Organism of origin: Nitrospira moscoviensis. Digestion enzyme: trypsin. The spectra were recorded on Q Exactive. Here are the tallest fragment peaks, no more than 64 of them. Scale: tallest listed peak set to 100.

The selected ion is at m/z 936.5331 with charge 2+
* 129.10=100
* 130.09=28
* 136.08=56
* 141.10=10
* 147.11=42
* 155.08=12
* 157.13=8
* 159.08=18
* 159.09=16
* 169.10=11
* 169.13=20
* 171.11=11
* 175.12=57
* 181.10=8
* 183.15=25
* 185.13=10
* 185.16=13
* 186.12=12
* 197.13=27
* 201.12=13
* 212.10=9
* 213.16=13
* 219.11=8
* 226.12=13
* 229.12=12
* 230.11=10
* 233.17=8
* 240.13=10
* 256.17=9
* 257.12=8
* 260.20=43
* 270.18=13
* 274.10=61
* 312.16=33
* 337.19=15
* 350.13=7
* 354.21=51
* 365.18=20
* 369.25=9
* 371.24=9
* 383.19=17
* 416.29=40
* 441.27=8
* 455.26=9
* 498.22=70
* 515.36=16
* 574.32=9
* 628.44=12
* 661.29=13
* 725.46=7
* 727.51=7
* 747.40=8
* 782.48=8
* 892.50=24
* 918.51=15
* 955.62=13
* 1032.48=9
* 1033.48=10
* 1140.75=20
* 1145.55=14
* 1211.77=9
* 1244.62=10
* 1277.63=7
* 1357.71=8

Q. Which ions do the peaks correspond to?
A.
y1 +K 147.11
y2 +L 260.20
y4 +GV 416.29
y5 +V 515.36
y6 +L 628.44
y7 +V 727.51
y9 +DL 955.62
y11 +GK 1140.75
y12 +A 1211.77
b3 +(-17.03)-QIS 312.16
b4 +A 383.19
b5 +D 498.22
b6 +Y 661.29
b10 1032.48
b11 +L 1145.55
b12 +V 1244.62
b13 +L 1357.71
y1-H2O 129.10
y1-NH3 130.09
b4-H2O 365.18
a2 197.13
int SA 159.08
int LV-CO 185.16
int GK 186.12
int IS 201.12
int LV 213.16
int DL 229.12
int VGV 256.17
int LVG 270.18
int SAD 274.10
int ADY 350.13
int VLVG 369.25
int DLVL 441.27
imm(Y) 136.08
b10 isotope 1033.48

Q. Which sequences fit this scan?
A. (-17.03)-QISADYAGKDLVLVGVLK, 0.99

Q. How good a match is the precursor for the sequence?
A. Using the theoretical m/z of 936.5275, one obtains an error of +6.0 ppm.

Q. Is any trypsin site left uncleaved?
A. Missed after K9; count 1.

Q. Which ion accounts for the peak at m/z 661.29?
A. Ion b6 is the peak at m/z 661.29: the first 6 residues (QISADY), charge 1+.